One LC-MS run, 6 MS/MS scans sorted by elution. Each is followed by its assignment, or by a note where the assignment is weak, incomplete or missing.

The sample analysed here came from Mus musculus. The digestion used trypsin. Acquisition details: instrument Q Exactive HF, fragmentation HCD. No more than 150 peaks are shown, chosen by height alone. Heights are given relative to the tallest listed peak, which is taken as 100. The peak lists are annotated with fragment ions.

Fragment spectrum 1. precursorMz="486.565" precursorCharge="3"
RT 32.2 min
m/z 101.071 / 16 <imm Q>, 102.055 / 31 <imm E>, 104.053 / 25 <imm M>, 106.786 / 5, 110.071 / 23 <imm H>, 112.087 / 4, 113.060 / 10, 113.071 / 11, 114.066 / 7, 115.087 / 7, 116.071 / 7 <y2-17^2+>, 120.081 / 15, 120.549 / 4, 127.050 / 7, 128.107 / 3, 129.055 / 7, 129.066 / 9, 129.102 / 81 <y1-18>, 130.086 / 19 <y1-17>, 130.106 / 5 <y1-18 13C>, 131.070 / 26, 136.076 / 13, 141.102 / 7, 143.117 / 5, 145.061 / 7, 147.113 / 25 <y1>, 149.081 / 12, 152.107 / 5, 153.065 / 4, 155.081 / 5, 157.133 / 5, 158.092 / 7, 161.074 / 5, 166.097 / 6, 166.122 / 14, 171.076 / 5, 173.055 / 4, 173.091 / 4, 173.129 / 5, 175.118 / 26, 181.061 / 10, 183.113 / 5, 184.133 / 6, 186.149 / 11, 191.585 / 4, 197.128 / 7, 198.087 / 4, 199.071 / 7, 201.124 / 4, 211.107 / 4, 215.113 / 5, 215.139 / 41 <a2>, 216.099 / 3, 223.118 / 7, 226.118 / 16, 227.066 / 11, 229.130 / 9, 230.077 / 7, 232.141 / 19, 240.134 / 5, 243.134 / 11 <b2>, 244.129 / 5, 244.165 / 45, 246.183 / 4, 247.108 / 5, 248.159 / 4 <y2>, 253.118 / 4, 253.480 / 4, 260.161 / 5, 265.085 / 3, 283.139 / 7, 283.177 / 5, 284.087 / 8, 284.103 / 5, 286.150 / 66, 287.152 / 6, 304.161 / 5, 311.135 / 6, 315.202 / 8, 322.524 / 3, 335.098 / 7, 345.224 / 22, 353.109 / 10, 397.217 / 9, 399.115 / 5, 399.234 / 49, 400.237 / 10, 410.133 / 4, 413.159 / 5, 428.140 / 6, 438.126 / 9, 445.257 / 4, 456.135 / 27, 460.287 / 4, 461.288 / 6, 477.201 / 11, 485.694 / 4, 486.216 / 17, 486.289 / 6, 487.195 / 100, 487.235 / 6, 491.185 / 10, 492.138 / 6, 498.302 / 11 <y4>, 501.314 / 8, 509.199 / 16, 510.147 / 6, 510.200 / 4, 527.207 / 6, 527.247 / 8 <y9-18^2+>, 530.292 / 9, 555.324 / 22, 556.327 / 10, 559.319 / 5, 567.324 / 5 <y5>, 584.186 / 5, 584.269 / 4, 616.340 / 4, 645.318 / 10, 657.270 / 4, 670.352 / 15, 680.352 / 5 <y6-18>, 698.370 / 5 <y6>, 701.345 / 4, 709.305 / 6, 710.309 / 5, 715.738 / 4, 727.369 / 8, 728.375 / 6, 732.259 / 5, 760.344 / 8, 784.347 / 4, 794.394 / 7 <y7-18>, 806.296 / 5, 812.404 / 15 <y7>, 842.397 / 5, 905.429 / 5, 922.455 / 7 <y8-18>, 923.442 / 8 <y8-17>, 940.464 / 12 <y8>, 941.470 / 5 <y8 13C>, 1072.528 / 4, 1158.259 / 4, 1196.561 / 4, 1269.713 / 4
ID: LESGMQNMS[-18.0106]IHTK 0.85; alternatively another sequence or form 0.15

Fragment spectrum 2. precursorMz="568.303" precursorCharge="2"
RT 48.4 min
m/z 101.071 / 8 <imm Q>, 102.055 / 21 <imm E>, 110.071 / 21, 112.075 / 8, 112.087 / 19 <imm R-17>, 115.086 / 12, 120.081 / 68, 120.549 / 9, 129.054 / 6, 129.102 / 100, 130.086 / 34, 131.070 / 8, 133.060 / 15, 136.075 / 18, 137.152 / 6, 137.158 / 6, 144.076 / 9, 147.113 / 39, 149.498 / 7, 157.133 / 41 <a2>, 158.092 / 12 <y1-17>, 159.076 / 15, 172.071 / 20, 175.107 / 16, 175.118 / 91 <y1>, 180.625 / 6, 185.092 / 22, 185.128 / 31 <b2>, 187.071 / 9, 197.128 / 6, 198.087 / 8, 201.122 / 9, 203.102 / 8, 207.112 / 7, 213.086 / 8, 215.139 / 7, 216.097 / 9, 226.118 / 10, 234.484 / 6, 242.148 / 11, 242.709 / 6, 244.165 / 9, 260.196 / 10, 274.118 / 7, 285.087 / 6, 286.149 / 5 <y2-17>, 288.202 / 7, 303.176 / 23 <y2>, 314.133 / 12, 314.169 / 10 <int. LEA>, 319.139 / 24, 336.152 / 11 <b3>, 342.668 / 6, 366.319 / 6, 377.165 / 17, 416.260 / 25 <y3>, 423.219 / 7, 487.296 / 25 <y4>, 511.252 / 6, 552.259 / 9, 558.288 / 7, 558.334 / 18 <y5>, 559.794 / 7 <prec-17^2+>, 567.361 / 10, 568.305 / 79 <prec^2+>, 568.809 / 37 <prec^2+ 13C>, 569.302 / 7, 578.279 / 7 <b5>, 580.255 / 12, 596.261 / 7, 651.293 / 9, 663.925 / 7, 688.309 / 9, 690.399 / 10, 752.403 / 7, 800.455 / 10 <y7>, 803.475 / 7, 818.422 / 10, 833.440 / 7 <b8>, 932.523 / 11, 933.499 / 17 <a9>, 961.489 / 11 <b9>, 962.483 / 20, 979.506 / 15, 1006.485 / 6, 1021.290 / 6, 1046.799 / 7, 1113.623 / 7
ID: LAELEAALQR with a sodium ion in place of a proton (+21.982 Da) (unlocalised) 0.90

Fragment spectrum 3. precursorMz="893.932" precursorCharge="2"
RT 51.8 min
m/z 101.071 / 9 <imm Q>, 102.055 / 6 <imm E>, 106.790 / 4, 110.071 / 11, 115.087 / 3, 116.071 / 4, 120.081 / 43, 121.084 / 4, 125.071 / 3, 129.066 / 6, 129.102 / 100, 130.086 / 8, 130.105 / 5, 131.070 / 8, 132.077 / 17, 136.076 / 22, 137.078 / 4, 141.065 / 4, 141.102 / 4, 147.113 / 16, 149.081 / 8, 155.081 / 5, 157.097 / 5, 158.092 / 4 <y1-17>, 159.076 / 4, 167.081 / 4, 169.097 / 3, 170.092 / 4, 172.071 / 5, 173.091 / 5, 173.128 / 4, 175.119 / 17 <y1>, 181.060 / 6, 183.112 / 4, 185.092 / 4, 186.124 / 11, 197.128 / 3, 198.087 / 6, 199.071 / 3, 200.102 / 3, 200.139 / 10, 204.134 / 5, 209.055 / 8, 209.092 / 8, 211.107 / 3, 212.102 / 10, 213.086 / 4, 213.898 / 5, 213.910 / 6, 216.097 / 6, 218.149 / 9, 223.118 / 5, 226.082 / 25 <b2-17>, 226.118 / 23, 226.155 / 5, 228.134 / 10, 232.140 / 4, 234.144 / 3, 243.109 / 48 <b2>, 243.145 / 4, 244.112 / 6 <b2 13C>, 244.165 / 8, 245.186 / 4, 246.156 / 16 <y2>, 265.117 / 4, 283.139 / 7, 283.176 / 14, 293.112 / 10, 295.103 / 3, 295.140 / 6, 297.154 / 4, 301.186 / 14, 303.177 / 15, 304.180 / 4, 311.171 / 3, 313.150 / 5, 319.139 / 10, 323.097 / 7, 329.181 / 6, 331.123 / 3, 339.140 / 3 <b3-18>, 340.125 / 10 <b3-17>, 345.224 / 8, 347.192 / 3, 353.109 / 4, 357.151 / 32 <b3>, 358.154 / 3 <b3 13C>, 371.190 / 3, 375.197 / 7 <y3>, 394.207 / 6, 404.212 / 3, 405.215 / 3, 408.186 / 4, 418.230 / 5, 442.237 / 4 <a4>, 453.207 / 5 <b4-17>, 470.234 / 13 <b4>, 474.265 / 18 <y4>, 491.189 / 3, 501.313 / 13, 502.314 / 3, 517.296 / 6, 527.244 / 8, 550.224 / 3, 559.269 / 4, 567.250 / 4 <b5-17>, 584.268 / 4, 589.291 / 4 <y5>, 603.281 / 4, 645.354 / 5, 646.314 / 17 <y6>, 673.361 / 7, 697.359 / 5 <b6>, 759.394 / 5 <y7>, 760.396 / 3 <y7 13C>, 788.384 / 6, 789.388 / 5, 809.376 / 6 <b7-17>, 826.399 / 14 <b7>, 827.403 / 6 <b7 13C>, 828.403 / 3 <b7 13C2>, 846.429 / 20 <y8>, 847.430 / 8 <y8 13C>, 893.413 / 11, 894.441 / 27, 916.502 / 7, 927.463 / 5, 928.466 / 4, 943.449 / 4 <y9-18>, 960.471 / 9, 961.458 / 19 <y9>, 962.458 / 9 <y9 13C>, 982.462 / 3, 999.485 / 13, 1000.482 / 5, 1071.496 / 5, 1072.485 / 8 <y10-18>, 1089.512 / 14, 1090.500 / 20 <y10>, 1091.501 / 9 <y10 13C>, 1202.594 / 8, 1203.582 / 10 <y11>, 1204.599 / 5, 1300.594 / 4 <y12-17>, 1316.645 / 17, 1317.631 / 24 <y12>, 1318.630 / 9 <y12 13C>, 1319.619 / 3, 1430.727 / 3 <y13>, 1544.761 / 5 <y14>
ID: NQNINLEN[+0.9840]SLGDVEAR 0.85; alternatively NQNINLENSLGDVEAR selected as M+1 0.10

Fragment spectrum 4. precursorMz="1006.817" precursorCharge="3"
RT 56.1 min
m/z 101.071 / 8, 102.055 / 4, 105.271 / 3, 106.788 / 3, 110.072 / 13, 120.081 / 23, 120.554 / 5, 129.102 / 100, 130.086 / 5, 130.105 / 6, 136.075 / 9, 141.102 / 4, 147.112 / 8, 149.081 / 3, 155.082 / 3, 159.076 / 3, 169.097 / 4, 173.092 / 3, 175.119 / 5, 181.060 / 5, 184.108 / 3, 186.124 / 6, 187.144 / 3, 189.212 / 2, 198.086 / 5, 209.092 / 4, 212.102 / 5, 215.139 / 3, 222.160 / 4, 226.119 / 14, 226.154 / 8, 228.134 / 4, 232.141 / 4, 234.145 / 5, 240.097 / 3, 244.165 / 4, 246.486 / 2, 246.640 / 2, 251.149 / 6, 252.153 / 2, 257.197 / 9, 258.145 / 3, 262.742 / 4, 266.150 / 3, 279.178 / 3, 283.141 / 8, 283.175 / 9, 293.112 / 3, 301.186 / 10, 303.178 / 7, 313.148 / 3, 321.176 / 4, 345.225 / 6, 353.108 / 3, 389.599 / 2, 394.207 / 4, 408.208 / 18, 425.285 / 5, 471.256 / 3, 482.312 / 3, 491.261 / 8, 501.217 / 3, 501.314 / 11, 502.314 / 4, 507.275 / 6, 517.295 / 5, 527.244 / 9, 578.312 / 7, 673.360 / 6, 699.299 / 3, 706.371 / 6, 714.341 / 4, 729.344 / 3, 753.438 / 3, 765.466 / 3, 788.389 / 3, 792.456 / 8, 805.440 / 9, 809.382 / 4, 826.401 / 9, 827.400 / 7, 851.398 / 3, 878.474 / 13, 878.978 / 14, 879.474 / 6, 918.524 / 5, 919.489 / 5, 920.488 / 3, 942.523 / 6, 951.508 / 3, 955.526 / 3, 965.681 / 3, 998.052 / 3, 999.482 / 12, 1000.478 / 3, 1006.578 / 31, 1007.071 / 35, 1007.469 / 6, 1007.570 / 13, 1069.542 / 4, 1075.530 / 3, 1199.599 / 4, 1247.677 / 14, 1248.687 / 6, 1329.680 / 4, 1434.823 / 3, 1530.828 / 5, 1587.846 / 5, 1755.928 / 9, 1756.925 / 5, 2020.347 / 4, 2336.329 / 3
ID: no confident match

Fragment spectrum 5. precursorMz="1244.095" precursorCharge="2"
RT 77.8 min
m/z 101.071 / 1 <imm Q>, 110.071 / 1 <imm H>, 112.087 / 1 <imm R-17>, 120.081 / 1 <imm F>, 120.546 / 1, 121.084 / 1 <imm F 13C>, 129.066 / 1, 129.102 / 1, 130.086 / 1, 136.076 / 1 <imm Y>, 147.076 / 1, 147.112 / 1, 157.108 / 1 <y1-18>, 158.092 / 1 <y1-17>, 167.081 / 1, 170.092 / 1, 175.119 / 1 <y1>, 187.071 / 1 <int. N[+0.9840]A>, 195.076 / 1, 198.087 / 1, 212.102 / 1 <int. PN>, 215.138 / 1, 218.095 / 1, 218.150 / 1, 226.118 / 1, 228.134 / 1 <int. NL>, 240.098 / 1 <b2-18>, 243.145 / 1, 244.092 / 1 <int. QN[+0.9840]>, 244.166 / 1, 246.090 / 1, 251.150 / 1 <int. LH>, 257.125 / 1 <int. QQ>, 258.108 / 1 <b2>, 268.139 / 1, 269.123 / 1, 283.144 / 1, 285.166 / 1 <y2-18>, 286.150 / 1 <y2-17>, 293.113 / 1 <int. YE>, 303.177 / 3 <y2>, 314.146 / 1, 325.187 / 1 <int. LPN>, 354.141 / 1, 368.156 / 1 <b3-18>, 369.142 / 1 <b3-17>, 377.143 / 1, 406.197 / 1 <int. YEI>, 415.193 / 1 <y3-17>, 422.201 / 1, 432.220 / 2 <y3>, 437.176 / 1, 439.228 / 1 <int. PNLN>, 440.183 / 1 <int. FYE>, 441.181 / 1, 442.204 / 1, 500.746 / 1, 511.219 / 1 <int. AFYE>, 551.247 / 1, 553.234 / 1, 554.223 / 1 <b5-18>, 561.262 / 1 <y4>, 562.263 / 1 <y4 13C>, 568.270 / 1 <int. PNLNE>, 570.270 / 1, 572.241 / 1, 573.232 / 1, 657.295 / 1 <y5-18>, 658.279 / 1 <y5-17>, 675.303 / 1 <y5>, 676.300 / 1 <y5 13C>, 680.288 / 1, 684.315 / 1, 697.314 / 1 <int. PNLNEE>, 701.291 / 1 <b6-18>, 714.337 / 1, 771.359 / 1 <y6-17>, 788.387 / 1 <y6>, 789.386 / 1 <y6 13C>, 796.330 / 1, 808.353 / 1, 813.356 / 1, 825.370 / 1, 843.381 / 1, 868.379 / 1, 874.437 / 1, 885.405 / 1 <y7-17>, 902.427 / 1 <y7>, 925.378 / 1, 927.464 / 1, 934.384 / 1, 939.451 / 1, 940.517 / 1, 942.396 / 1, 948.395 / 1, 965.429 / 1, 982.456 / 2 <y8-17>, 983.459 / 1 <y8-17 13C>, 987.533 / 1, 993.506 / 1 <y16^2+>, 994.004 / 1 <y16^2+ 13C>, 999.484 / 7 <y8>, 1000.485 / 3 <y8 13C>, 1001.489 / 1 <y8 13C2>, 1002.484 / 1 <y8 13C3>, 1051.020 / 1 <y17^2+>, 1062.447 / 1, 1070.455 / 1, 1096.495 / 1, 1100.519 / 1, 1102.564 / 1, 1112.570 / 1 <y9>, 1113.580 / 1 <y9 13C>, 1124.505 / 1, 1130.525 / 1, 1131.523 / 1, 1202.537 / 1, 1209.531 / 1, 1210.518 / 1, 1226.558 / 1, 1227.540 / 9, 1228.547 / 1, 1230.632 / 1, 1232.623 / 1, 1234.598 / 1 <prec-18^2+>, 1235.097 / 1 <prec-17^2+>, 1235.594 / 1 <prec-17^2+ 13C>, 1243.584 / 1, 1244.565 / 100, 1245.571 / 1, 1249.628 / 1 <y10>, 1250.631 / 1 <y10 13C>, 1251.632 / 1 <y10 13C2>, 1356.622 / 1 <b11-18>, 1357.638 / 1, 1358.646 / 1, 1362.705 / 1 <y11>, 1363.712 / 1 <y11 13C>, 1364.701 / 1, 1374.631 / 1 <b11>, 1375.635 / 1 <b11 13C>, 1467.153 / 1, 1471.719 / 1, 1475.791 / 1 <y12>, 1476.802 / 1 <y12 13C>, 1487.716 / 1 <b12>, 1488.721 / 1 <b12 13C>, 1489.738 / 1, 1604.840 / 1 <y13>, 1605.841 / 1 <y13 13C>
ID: EQQN[+0.9840]AFYEILHLPNLNEEQR selected as M+1 0.90

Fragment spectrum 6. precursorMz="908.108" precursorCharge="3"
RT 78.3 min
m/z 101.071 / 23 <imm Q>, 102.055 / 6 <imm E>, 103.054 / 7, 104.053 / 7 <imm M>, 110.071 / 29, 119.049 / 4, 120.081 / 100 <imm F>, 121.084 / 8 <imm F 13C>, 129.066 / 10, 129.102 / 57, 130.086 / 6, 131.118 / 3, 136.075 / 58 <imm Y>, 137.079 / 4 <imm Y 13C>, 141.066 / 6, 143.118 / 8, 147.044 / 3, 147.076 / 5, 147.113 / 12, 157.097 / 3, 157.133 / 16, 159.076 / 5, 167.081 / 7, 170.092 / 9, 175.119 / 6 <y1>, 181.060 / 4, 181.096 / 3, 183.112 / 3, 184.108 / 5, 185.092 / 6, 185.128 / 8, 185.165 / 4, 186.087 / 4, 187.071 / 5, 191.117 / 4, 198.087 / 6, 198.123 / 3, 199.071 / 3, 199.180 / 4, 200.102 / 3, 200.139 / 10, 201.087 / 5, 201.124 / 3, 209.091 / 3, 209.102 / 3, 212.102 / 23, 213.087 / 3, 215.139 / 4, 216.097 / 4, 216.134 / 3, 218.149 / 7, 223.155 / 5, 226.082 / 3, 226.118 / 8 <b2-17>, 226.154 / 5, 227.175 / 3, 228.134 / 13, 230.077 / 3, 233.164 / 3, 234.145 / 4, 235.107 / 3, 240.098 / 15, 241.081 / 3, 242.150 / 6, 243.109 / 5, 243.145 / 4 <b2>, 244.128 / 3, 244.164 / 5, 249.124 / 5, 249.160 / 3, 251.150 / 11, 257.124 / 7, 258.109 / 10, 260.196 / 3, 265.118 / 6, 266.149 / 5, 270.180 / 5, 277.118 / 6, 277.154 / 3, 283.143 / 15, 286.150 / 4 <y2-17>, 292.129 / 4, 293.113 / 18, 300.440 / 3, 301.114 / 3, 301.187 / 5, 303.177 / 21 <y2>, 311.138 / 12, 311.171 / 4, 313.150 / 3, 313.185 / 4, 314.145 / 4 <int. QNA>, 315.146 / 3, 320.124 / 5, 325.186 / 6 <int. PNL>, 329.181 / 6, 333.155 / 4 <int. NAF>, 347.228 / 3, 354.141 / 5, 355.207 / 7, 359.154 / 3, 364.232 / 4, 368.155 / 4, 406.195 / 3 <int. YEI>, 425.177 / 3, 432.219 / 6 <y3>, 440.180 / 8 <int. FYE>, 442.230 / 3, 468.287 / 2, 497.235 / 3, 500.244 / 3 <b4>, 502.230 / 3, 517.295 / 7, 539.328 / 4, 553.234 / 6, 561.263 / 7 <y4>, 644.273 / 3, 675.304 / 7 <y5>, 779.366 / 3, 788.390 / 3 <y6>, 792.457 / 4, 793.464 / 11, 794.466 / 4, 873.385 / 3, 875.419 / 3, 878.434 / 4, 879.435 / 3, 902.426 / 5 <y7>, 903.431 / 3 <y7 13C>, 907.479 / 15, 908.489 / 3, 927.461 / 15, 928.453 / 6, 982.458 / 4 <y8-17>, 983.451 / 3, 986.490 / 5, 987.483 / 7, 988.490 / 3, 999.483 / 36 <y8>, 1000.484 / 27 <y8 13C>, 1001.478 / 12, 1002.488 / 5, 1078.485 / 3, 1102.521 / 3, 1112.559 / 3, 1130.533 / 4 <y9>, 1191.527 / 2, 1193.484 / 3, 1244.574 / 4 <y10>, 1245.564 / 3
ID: NKEQQNAFYEILNMPNLNEEQR 0.99